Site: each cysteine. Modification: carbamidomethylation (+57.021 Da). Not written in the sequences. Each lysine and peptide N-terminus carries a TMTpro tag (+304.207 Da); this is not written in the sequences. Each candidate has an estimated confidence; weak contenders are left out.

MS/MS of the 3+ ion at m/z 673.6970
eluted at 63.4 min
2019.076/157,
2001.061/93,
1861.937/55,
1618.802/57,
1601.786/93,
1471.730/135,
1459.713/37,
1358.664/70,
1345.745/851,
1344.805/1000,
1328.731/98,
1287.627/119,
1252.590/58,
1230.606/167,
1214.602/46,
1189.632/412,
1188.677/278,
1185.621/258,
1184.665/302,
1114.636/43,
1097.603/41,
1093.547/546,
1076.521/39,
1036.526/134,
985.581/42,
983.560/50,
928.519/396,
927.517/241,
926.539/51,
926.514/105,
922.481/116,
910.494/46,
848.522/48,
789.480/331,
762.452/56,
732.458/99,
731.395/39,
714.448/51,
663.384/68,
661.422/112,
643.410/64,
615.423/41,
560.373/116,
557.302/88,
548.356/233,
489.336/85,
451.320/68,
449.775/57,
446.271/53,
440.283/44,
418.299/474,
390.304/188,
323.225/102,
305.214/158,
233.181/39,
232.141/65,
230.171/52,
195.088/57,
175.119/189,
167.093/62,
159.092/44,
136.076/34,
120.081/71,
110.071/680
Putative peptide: IAATAGHGNCVDFLIR (99%)
Chemical formula: C82[13C]7H144N24[15N]2O25S; Theoretical neutral mass: 2018.0692 Da; Precursor mass error: -0.0 ppm; Explained intensity: 49%; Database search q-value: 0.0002; Observed mass: 2018.069 Da
Fragment ions: 110.071 = H immonium, 120.081 = F immonium, 167.093 = internal-GH-28, 175.119 = y1, 195.088 = internal-GH, 305.214 = intact tag, 390.304 = a1, 418.299 = b1, 489.336 = b2, 548.356 = y4, 560.373 = b3, 643.410 = b4-18, 661.422 = b4, 663.384 = y5, 714.448 = b5-18, 732.458 = b5, 762.452 = y6, 789.480 = b6, 922.481 = y7, 926.539 = b7, 983.560 = b8, 1036.526 = y8, 1076.521 = y9-17, 1093.547 = y9, 1097.603 = b9, 1230.606 = y10, 1287.627 = y11, 1358.664 = y12, 1459.713 = y13, 1471.730 = b12, 1601.786 = y15, 1618.802 = b13, 2019.076 = precursor

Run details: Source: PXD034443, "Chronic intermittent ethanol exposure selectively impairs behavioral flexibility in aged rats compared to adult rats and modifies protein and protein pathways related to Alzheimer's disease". This one is from Rattus norvegicus. The sample: material: hippocampus; time: aged (70 weeks old at start); tmt mix: ethanol gavage and water gavage rats; fraction: 7. For digestion, trypsin was used. Instrument = Q Exactive HF.